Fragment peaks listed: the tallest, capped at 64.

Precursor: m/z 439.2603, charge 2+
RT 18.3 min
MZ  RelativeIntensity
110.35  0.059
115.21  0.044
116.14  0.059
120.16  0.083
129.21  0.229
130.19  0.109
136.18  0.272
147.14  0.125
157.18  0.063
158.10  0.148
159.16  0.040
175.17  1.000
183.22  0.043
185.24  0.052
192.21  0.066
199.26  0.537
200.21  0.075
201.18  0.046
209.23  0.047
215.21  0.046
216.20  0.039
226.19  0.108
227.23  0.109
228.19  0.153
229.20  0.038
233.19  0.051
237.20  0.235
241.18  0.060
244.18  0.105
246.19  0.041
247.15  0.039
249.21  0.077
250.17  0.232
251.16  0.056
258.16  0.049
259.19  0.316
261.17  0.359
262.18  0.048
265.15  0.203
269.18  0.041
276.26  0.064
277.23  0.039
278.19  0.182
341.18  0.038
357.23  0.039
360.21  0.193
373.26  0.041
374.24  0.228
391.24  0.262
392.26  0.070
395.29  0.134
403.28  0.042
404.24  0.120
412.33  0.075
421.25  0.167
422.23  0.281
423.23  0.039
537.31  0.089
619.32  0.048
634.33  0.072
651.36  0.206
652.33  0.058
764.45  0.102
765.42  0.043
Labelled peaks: 147.14 [y1], 261.17 [y2], 374.24 [y3], 537.31 [y4], 269.18 [y4 2+], 651.36 [y5], 764.45 [y6], 227.23 [b2], 341.18 [b3], 129.21 [y1-H2O], 244.18 [y2-NH3], 357.23 [y3-NH3], 634.33 [y5-NH3], 209.23 [b2-H2O], 199.26 [a2], 136.18 [imm(Y)], 652.33 [y5 M+1], 765.42 [y6 M+1]
Peptide call: IINYLNK (very strong, 99%)
Modifications: none
Formula: C41H68N10O11
Mass error: -1.0 ppm
Intensity explained: 33%
Backbone bonds with an ion: 6 of 6
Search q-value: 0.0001
Protein's organism: Escherichia coli

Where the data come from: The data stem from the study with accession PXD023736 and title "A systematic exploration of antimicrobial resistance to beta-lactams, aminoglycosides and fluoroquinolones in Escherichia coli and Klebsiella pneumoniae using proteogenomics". organism=Escherichia coli. Conditions of this sample: material: cell pellet; medium: Mueller-Hinton II broth; time: overnight culture. Enzyme used for proteolysis: trypsin. Recorded with HCD fragmentation (instrument: Orbitrap Fusion Lumos). Fragment tolerance: 0.5 m/z.